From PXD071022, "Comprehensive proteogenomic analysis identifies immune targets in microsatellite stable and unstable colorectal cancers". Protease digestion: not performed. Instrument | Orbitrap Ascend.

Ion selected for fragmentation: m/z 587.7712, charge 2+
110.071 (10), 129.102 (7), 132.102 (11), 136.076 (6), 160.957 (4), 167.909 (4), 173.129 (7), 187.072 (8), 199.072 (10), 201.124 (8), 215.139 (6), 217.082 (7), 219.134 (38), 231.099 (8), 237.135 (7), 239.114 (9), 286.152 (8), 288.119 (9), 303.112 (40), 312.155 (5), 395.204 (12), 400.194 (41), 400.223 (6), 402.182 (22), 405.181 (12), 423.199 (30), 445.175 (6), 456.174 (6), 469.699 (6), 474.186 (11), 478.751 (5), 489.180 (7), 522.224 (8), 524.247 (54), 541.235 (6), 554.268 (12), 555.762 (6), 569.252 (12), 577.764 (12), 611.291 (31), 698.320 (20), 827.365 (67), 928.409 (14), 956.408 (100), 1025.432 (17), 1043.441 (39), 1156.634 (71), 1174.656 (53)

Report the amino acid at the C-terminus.
The residue is leucine or isoleucine (L/I).

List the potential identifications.
RENPGGSEESL
Match confidence: confident, 99%

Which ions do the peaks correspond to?
132.102 -> y1+ +L, 219.134 -> y2+ +S, 286.152 -> b2+ +RE, 400.194 -> b3+ +N, 554.268 -> b5+ +PG, 611.291 -> b6+ +G, 698.320 -> b7+ +S, 827.365 -> b8+ +E, 956.408 -> b9+ +E, 1043.441 -> b10+ +S, 522.224 -> b10++, 201.124 -> y2-H2O+, 405.181 -> b8-H2O++, 469.699 -> b9-H2O++, 1025.432 -> b10-H2O+, 928.409 -> a9+, 199.072 -> internal SE-H2O, 217.082 -> internal SE

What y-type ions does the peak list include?
y1 and y2.

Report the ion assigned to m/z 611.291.
Identity of m/z 611.291: b6+ - the first 6 residues (RENPGG), charge 1+.

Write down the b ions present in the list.
b2, b3, b5, b6, b7, b8, b9 and b10.

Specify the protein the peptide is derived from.
Zinc finger and BTB domain-containing protein 32 (ZBTB32, Q9Y2Y4), residues 216 to 226.